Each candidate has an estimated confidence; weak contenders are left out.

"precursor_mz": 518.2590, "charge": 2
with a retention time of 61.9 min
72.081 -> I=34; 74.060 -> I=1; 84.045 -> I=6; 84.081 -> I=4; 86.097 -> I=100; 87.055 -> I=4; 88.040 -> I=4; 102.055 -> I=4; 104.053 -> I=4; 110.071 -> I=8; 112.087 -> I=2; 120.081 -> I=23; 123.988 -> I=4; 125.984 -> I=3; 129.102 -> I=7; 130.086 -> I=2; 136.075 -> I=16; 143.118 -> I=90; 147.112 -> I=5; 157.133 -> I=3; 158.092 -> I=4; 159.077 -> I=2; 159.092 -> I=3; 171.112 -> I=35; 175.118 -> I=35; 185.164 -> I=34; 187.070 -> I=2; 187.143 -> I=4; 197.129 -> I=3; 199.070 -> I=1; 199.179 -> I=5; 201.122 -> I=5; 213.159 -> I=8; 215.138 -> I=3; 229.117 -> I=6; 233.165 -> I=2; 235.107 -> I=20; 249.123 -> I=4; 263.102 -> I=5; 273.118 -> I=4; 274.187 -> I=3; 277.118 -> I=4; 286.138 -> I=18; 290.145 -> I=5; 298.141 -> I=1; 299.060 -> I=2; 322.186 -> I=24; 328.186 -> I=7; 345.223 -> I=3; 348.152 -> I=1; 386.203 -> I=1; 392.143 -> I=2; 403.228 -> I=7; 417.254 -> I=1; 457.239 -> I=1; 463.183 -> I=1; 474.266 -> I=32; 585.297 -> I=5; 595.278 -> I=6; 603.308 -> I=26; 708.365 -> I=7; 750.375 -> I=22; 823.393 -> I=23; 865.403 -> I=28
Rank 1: GLDFEALDR (very high)
Modifications: none; Formula: C45H70N12O16; Explained intensity: 68%; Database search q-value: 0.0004; Order taken from the database: G1-L2
Peak labels: 84.045 imm. E-H2O, 86.097 imm. L/I, 88.040 imm. D, 102.055 imm. E, 112.087 imm. R-NH3, 120.081 imm. F, 143.118 a2, 158.092 y1-NH3, 171.112 b2, 175.118 y1, 201.122 internal-LD-CO, 229.117 internal-LD, 235.107 internal-DF-CO, 249.123 internal-FE-CO, 263.102 internal-DF, 273.118 y2-NH3, 277.118 internal-FE, 286.138 b3, 290.145 y2, 348.152 internal-FEA, 386.203 y3-NH3, 392.143 internal-DFE, 403.228 y3, 457.239 y4-NH3, 463.183 internal-DFEA, 474.266 y4, 585.297 y5-H2O, 603.308 y5, 750.375 y6, 865.403 y7

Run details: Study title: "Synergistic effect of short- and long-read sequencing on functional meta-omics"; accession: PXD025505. Sample conditions: organism: human gut metagenome; material: feces; clinical group: healthy; extract: protein fraction from sequential DNA/RNA/protein extraction, in-gel tryptic digest. Proteins were digested with trypsin. Instrument for these spectra: Q Exactive HF.